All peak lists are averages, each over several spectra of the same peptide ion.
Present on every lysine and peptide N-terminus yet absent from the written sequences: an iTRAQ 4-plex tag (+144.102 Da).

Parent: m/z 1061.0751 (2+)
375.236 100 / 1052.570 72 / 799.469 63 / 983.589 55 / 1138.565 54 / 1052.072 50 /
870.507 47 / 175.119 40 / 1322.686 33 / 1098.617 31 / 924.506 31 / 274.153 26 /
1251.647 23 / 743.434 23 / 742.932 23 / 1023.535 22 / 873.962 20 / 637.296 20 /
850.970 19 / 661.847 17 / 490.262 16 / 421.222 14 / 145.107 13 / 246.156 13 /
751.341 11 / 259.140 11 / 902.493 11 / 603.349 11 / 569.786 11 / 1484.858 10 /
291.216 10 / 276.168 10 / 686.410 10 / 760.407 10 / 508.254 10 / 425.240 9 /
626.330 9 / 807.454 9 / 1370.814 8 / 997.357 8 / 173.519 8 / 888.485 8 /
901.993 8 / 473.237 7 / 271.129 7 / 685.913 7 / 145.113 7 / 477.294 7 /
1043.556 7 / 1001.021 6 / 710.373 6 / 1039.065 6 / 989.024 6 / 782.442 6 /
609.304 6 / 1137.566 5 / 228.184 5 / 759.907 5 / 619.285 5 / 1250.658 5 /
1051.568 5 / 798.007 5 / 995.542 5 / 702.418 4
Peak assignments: 145.11 whole tag, 175.12 y1+, 246.16 a1+, 259.14 y2-NH3+, 274.15 b1+, 276.17 y2+, 375.24 y3+, 421.22 b2+, 425.24 int(PVID), 473.24 y4-NH3+, 490.26 y4+, 508.25 b3+, 603.35 y5+, 609.30 a4+, 619.29 b4-H2O+, 626.33 b8++, 637.30 b4+, 661.85 b9++, 685.91 y11++, 686.41 y11++ M+1, 702.42 y6+, 710.37 b10++, 742.93 y12++, 743.43 y12++ M+1, 751.34 b5+, 759.91 b11++, 760.41 b11++ M+1, 782.44 y7-NH3+, 799.47 y7+, 807.45 y13++, 850.97 y14++, 870.51 y8+, 873.96 b13++, 924.51 y15++, 983.59 y9+, 995.54 a6+, 1023.54 b6+, 1052.07 p-H2O++, 1052.57 p-NH3++, 1098.62 y10+, 1138.57 b7+, 1251.65 b8+, 1322.69 b9+, 1370.81 y11+, 1484.86 y12+
Match: EFSENKDIAPVIDVTR, 0.99
Mods: only the fixed ones
Chemical formula: C88[13C]6H153N23[15N]2O30
Calculated mass: 2120.1357 Da
Intensity explained: 88%
Cleavages seen: 15 of 15

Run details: Biological source: Plasmodium falciparum. Which fragmentation method? HCD.